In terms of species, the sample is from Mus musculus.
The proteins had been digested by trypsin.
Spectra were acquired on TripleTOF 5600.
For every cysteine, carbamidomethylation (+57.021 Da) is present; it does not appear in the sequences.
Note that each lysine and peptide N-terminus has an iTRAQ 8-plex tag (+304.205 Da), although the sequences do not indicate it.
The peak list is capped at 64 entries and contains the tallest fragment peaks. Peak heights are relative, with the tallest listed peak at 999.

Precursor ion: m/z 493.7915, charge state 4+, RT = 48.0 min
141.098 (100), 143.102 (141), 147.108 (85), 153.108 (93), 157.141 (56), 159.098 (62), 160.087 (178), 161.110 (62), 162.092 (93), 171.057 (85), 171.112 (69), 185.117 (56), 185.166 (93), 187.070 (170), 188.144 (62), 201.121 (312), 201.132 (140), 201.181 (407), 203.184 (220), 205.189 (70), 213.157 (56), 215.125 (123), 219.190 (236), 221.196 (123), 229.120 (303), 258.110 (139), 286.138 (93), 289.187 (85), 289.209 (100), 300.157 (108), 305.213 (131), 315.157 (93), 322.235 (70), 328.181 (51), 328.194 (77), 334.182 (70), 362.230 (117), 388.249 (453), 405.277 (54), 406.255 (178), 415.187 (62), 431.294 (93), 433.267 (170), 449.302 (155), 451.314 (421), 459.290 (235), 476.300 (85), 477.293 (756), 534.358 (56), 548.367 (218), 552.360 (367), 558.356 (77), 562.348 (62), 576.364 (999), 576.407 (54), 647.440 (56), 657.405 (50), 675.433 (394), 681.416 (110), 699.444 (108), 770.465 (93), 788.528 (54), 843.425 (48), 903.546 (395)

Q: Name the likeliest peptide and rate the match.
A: {"TAVVIDLGEAFTK": "very high"}

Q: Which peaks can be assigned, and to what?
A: [(451.314, "y1"), (552.360, "y2"), (699.444, "y3"), (770.465, "y4"), (406.255, "b1"), (477.293, "b2"), (576.364, "b3"), (675.433, "b4"), (788.528, "b5"), (903.546, "b6"), (534.358, "y2-H2O"), (681.416, "y3-H2O"), (459.290, "b2-H2O"), (558.356, "b3-H2O"), (449.302, "a2"), (548.367, "a3"), (647.440, "a4"), (171.112, "AV internal"), (185.166, "VI-CO internal"), (187.070, "GE internal"), (213.157, "VI internal"), (286.138, "DLG internal"), (305.213, "intact tag")]

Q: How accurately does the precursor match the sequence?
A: Error in ppm: -6.7 (calculated m/z 493.7948).

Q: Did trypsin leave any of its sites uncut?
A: Zero missed sites.

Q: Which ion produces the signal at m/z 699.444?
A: The ion y3 gives the peak at m/z 699.444; it corresponds to the last 3 residues (FTK), charge 1+.

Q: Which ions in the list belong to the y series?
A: y1, y2, y3 and y4.